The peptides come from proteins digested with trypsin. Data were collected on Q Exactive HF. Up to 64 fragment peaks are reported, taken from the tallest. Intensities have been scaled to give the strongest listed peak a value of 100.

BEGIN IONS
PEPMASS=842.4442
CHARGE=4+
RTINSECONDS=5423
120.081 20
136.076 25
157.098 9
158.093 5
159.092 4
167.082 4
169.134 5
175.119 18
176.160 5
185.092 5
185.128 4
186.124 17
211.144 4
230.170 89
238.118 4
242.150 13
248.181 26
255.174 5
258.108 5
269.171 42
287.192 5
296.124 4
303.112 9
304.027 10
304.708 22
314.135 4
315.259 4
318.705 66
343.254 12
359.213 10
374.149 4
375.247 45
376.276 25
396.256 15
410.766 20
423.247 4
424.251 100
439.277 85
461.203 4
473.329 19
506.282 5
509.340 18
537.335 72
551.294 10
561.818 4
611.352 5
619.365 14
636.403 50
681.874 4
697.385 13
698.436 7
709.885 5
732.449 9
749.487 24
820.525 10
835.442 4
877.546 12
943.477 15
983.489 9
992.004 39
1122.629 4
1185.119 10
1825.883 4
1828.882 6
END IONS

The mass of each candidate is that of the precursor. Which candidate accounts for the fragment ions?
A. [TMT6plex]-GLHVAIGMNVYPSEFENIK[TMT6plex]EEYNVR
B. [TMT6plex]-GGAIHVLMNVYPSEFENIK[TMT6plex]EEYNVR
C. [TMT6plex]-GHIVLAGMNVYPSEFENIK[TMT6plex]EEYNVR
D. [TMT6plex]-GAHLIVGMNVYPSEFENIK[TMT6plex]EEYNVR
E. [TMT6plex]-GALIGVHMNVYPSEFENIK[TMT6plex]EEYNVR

[TMT6plex]-GHIVLAGMNVYPSEFENIK[TMT6plex]EEYNVR, listed as C. Matching b and y ions: 18 for A, 12 for B, 21 for C, 14 for D and 12 for E.

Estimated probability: 0.99
Assigned peaks: imm(F) at 120.081 | imm(Y) at 136.076 | int(PS-CO) at 157.098 | y1-NH3+ at 158.093 | int(PS-H2O) at 167.082 | y1+ at 175.119 | int(PS) at 185.092 | int(LA) at 185.128 | tag ion at 230.170 | int(LAG) at 242.150 | b3++ at 269.171 | b1+ at 287.192 | int(PSE-H2O) at 296.124 | int(GMN) at 303.112 | int(PSE) at 314.135 | b4++ at 318.705 | int(AGMN) at 374.149 | b5++ at 375.247 | a2+ at 396.256 | b6++ at 410.766 | b2+ at 424.251 | b7++ at 439.277 | int(PSEF) at 461.203 | a3+ at 509.340 | b3+ at 537.335 | y4+ at 551.294 | b9++ at 561.818 | b10++ at 611.352 | b4+ at 636.403 | y9++ at 697.385 | b5+ at 749.487 | b6+ at 820.525 | y11++ at 835.442 | b7+ at 877.546 | y13++ at 943.477 | y14-NH3++ at 983.489 | y14++ at 992.004 | b9+ at 1122.629